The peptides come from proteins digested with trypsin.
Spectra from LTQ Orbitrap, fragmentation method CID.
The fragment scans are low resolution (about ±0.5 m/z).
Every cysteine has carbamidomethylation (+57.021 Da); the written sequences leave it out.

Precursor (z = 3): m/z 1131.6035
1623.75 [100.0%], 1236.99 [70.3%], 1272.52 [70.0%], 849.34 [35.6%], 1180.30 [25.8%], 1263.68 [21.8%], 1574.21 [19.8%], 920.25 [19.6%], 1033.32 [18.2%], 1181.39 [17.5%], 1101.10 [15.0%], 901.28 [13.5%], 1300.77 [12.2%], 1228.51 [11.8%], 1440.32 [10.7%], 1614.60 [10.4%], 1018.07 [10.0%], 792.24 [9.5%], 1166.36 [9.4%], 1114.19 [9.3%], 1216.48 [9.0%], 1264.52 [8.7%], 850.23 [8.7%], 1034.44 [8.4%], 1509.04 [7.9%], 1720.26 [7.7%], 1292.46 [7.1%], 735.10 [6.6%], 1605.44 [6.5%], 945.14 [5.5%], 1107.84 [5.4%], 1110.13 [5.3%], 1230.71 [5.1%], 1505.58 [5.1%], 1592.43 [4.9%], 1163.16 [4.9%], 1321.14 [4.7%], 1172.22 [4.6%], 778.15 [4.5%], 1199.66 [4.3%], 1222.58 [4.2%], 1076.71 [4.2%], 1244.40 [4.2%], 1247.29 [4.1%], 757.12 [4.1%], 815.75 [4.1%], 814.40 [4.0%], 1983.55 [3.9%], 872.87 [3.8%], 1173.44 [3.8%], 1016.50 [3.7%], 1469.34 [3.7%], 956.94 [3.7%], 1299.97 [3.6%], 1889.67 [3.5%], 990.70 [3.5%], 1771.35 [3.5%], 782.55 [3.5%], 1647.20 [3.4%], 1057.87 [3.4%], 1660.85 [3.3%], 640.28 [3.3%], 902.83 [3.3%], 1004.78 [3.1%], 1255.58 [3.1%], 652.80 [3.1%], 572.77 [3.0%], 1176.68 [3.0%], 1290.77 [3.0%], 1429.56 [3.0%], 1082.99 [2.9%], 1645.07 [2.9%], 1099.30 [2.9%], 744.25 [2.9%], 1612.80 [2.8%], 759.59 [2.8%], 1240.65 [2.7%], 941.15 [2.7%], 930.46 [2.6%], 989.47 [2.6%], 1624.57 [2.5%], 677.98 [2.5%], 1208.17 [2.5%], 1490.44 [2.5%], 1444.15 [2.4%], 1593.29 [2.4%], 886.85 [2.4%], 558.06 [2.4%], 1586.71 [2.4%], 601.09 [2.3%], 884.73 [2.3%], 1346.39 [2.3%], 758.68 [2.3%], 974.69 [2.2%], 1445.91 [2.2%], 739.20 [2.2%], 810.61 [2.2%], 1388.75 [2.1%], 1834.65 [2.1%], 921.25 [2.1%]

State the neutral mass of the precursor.
By the relation M = (m/z − 1.00728) × 3, M is 3391.789 Da.

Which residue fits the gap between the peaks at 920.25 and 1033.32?
A difference of 113.07 is observed; it matches leucine or isoleucine (L/I), residue mass 113.08.

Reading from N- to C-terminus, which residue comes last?
Lysine, written K.

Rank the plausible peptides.
- NLFLLTTKPVLYVANISEEDVIAGGDNEMVK | 99%

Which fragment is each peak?
* 735.10 = y(6)
* 792.24 = y(7)
* 849.34 = y(8)
* 850.23 = y(8) iso1
* 901.28 = b(16)²⁺ or y(17)-H2O²⁺
* 920.25 = y(9)
* 921.25 = y(9) iso1
* 1033.32 = y(10)
* 1034.44 = y(10) iso1
* 1180.30 = b(21)²⁺
* 1228.51 = b(22)-H2O²⁺ or b(22)-NH3²⁺
* 1236.99 = b(22)²⁺
* 1240.65 = b(11)
* 1263.68 = b(23)-H2O²⁺
* 1272.52 = b(23)²⁺
* 1505.58 = y(14)
* 1574.21 = b(29)²⁺ or y(29)-H2O²⁺
* 1614.60 = b(30)-H2O²⁺
* 1623.75 = b(30)²⁺

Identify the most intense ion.
m/z 1623.75 is assigned as b(30)²⁺, that is, the first 30 residues (NLFLLTTKPVLYVANISEEDVIAGGDNEMV), charge 2+.